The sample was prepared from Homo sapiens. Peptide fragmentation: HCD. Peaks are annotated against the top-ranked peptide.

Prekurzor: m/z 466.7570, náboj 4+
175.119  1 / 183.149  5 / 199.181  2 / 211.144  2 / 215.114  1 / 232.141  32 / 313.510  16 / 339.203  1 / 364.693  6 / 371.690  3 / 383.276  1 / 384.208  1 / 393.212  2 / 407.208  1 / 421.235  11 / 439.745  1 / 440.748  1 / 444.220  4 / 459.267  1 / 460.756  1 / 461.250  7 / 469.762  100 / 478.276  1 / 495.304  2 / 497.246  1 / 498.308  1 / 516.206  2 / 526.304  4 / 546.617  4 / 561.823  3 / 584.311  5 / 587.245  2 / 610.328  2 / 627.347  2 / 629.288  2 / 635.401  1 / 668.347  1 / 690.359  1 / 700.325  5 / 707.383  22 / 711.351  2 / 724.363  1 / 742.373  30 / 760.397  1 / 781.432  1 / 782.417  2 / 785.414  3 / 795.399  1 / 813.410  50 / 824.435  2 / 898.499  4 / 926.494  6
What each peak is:
- y1 +R, 175.12
- y2 +G, 232.14
- y4 +PD, 444.22
- y6(2+) +QR, 364.69
- y7(2+) +L, 421.24
- y8(2+) +P, 469.76
- y8(3+), 313.51
- y9(2+) +L, 526.30
- y10(2+) +A, 561.82
- y14(3+), 546.62
- y15(3+) +I, 584.31
- b3 +LIR, 383.28
- b4 +D, 498.31
- b5 +E, 627.35
- b6 +D, 742.37
- b6(2+), 371.69
- b7 +A, 813.41
- b7(2+), 407.21
- b8 +L, 926.49
- y2-NH3, 215.11
- y6-NH3, 711.35
- y7-NH3, 824.44
- y8-H2O(2+), 460.76
- y8-NH3(2+), 461.25
- b6-H2O, 724.36
- b7-H2O, 795.40
- a2, 199.18
- a7, 785.41
- a8, 898.50
- LP-CO internal, 183.15
- LP internal, 211.14
- PLQ internal, 339.20
- PLQR internal, 495.30
- QRPD internal, 497.25
- RDED internal, 516.21
- PLQRPD internal, 707.38
Best candidate: LIRDEDALPLQRPDGR 0.99
Modified residues: none; Monoisotopic mass: 1862.9963 Da; Error: +1.4 ppm; Intensity explained: 92%; From protein: Receptor expression-enhancing protein 2 (REEP2, Q9BRK0); Organism: Homo sapiens; Observed mass: 1862.999 Da